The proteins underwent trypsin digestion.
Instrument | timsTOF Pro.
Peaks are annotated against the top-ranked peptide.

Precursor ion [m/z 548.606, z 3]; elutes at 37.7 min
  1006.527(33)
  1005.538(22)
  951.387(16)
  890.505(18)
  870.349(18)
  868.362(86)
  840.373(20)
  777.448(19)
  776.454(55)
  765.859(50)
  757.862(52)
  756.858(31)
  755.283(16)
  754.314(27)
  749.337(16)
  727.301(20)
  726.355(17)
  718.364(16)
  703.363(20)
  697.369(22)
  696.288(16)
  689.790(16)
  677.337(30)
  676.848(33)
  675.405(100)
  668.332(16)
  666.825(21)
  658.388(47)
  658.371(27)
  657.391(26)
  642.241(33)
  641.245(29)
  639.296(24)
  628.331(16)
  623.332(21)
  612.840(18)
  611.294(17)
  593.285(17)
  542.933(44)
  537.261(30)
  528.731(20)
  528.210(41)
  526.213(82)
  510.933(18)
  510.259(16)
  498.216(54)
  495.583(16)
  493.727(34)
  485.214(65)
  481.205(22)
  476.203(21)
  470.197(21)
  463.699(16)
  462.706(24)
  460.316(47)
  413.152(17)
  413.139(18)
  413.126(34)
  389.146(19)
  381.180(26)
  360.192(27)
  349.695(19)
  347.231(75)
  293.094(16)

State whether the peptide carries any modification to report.
Yes. To be listed: carbamidomethylation on C2.

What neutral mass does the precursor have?
The neutral mass is 1642.796 Da, from (m/z − 1.00728) × 3.

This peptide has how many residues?
14 amino acid residues.

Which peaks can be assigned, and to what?
347.231 y3 +SLK
460.316 y4 +L
675.405 y6 +QS
776.454 y7 +T
890.505 y8 +N
1005.538 y9 +D
628.331 y11^2+ +HI
765.859 y13^2+ +C(+57.02)D
389.146 b3 +LC(+57.02)D
526.213 b4 +H
639.296 b5 +I
754.314 b6 +D
868.362 b7 +N
485.214 b8^2+ +T
657.391 y6-18
658.371 y6-17
676.848 y12-18^2+
677.337 y12-17^2+
756.858 y13-18^2+
951.387 b8-18
476.203 b8-18^2+
498.216 a4
840.373 a7
542.933 precursor-17^3+
413.126 int C(+57.02)DH
481.205 int DHID

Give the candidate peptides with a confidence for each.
{"LC(+57.02)DHIDNTQSLSLK": "confident"}

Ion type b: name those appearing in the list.
b3, b4, b5, b6, b7 and b8.

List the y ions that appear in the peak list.
y3, y4, y6, y7, y8, y9, y11 and y13.

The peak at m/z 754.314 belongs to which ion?
m/z: 754.314 | Ion: b6 | Description: the first 6 residues (LCDHID), charge 1+